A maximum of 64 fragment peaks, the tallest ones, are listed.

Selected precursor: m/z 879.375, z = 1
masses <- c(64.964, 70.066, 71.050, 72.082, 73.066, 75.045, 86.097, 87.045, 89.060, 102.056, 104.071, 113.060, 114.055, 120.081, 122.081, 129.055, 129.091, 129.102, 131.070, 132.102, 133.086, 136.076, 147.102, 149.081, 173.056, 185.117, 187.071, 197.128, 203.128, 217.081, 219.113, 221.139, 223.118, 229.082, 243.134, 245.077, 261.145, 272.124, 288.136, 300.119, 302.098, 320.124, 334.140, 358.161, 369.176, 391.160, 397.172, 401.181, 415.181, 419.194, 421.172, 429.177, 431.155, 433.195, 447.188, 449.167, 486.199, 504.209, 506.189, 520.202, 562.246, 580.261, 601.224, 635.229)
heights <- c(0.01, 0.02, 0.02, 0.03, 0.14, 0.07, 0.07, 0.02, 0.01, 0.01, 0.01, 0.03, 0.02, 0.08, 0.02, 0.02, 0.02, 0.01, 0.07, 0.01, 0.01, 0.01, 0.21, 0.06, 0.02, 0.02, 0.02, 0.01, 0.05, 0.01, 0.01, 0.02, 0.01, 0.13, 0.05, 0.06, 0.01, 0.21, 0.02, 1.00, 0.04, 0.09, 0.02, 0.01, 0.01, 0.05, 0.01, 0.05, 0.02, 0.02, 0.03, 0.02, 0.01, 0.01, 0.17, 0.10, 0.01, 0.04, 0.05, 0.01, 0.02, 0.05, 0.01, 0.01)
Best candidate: [Acetyl]-ADAFGDEL
Est. probability: 99%
Next best: none in contention
PTMs: acetylation on the N-terminus
Elemental formula: C38H54N8O16
Monoisotopic mass: 878.3658 Da
Intensity explained: 69%
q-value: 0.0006
Protein: Exosome RNA helicase MTR4 (MTREX, P42285)
Position in protein: 2-9
Organism: Homo sapiens
Observed mass: 878.368 Da
Stretches of unproven order: none
Matched peaks: 86.097 -> imm(L/I); 102.056 -> imm(E); 114.055 -> b1+; 120.081 -> imm(F); 132.102 -> y1+; 173.056 -> internal-GD; 187.071 -> internal-DA; 217.081 -> internal-DE-CO; 219.113 -> internal-AF; 229.082 -> b2+; 243.134 -> y2-H2O+; 245.077 -> internal-DE; 261.145 -> y2+; 272.124 -> a3+; 300.119 -> b3+; 302.098 -> internal-GDE; 320.124 -> internal-FGD; 334.140 -> internal-DAF; 358.161 -> y3-H2O+; 391.160 -> internal-DAFG; 415.181 -> y4-H2O+; 419.194 -> a4+; 429.177 -> b4-H2O+; 433.195 -> y4+; 447.188 -> b4+; 449.167 -> internal-FGDE; 486.199 -> b5-H2O+; 504.209 -> b5+; 562.246 -> y5-H2O+; 580.261 -> y5+; 601.224 -> b6-H2O+

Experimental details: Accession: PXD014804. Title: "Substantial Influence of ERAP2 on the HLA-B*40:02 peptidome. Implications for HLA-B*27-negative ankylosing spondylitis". The biological material was derived from Homo sapiens. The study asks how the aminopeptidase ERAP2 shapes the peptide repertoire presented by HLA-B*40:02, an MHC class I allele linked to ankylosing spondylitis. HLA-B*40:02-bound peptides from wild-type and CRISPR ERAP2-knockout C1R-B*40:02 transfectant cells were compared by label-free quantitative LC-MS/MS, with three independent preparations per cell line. Sample details: strain: HMy2.C1R transfected with HLA-B*40:02; material: B lymphoblastoid cells; extract: HLA class I-bound peptides (W6/32 immunoaffinity, acid elution). Proteolytic digestion was not part of the sample preparation. Note that the data were acquired on Q Exactive with HCD fragmentation.